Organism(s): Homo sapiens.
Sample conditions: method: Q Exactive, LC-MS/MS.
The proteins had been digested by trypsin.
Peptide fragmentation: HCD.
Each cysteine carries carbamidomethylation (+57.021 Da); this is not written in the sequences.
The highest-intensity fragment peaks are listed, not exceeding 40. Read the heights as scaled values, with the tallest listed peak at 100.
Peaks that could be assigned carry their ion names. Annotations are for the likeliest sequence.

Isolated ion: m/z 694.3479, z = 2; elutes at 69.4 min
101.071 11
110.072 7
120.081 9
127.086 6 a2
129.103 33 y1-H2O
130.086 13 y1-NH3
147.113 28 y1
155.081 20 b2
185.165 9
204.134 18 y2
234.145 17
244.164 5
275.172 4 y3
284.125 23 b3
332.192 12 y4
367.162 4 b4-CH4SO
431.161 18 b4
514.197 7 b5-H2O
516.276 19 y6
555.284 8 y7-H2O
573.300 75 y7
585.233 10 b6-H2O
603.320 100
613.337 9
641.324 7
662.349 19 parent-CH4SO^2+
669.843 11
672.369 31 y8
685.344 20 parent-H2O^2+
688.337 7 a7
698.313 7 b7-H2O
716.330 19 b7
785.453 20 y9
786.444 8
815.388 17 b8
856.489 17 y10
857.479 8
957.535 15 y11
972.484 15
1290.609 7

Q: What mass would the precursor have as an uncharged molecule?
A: 1386.681 Da; that is (m/z − 1.00728) times 2.

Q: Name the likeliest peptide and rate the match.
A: PGEM[Oxidation]TALVGPSGAGK (almost certain, 99%)

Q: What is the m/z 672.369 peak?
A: m/z 672.369 represents y8, namely the last 8 residues (VGPSGAGK), charge 1+.

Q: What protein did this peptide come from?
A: Bile salt export pump (ABCB11, O95342), residues 447 to 461.